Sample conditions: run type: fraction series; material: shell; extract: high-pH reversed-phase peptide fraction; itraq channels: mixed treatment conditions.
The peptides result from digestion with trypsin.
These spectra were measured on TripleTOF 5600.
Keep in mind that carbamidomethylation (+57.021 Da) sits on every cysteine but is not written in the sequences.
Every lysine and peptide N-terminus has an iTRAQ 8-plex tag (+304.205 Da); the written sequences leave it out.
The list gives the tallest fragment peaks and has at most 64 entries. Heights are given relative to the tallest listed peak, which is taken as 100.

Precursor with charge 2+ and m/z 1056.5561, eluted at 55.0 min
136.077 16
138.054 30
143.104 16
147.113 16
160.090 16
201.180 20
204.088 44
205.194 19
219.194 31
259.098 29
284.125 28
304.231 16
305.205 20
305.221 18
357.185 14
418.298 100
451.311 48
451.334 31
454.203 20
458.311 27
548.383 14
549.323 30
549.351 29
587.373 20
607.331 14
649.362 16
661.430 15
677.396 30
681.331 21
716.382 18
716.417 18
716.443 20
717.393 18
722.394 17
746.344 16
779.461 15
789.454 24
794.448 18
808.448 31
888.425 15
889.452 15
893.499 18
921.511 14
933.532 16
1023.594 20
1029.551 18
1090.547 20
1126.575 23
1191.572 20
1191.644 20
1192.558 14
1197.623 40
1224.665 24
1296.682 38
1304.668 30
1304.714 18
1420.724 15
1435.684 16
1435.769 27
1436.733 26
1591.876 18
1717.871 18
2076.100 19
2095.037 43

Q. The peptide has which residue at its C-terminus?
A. R, that is, arginine.

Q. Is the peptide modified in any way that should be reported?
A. No.

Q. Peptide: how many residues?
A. It contains 16 residues.

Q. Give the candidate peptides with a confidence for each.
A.
* LMQMLTTTGDEELLGR (confident, 99%)

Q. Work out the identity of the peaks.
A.
  458.311 y4
  716.382 y6
  888.425 y8
  1090.547 y10
  1191.572 y11
  1304.668 y12
  1435.684 y13
  418.298 b1
  677.396 b3
  808.448 b4
  921.511 b5
  1224.665 b8

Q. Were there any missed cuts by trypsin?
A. No site was missed.

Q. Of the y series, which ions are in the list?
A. y4, y6, y8, y10, y11, y12 and y13.

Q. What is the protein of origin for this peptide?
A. VHS domain-containing protein (Ahy_B04g071339, A0A444ZKI5), residues 258 to 273; number of other genes with the same peptide: 1.

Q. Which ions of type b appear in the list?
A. b1, b3, b4, b5 and b8.